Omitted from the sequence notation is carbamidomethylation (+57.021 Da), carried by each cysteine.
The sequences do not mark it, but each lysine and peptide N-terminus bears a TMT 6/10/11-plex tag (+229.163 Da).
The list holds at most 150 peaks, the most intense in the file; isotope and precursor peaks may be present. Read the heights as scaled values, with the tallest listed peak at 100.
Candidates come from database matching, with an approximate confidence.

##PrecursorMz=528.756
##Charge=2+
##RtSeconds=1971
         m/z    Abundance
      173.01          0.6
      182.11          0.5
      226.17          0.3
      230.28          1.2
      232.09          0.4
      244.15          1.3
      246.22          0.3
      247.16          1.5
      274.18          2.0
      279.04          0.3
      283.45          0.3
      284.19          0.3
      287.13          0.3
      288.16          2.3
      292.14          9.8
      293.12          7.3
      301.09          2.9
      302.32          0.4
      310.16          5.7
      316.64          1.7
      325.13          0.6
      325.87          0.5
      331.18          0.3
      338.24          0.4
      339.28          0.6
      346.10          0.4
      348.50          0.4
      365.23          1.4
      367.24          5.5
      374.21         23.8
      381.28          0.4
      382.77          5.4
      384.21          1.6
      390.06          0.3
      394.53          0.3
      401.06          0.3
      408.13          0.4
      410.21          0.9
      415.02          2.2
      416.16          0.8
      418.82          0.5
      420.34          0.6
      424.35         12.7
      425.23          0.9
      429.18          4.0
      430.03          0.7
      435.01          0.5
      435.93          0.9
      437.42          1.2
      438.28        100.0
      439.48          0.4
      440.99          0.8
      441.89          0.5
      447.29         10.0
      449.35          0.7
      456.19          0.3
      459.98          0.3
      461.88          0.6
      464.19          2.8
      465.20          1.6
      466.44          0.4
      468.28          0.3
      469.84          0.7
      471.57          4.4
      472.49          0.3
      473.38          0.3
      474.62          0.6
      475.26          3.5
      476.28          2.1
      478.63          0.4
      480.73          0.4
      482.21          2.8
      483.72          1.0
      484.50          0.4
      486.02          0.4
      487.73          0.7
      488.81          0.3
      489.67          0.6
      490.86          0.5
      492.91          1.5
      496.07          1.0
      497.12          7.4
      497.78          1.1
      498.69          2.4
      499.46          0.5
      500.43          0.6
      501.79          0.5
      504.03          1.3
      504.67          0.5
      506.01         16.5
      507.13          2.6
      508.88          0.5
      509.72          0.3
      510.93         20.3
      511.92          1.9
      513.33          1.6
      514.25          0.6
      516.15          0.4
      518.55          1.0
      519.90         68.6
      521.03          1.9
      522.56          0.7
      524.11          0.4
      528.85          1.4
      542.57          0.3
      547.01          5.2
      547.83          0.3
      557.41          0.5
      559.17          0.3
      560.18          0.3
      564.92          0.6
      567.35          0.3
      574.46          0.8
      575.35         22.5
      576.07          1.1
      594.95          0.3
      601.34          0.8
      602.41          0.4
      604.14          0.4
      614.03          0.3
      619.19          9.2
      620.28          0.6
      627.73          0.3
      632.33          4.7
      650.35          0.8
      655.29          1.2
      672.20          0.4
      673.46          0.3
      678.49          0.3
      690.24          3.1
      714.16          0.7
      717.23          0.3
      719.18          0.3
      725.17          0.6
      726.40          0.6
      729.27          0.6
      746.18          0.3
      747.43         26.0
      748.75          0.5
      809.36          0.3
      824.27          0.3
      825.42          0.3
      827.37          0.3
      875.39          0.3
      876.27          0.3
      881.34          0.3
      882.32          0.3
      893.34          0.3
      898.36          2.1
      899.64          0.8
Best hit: HAHGDQY
Posterior probability: 98%
Modified residues: only the fixed ones
Chemical formula: C43[13C]4H66N13[15N]O14
Calculated monoisotopic mass: 1055.4987 Da
Bonds covered: 5 of 6
Organism: Rattus norvegicus
Peptide ends: one end was not made by the enzyme
Order taken from the database: Q6-Y7
Peak assignments:
292.14 → y2-H2O
301.09 → y5-H2O^2
310.16 → y2
367.24 → b1
374.21 → b5^2
438.28 → b2
439.48 → b2 isotope
464.19 → y4-H2O
482.21 → y4
519.90 → parent-H2O^2
575.35 → b3
619.19 → y5
620.28 → y5 isotope
632.33 → b4
690.24 → y6
747.43 → b5

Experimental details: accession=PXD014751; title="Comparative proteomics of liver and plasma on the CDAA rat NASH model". In terms of species, the sample is from Rattus norvegicus. Experimental condition: strain: Han Wistar (RjHan:WI); time: 12 weeks on diet; diet: CDAA and CSAA animals mixed in one TMT plex. Proteolysis: trypsin. Mass spectrometer Orbitrap Fusion Lumos, fragmentation CID. Fragments were measured at unit resolution, so match them within 0.5 m/z.